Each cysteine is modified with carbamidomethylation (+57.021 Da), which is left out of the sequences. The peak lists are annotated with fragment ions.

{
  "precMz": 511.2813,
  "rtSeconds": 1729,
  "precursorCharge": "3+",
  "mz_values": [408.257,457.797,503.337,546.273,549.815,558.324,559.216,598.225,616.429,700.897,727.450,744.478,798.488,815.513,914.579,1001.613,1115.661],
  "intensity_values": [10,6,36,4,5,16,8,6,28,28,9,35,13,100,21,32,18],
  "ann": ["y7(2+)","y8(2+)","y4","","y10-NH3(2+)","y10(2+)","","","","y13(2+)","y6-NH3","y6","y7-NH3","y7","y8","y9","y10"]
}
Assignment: MGDLNSVAQISKLR
Confidence: 99%
Lower-ranked matches: none close
PTMs: none | Formula: C64H114N20O21S | Monoisotopic mass: 1530.8188 Da | Backbone bonds with an ion: 7 of 13 | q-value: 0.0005 | Order not shown by the fragments: G2-L4, Q9-I10, S11-R14

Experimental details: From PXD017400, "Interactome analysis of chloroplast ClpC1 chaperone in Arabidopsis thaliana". Source species: Arabidopsis thaliana. The protease here was trypsin. Spectrometer: Q Exactive.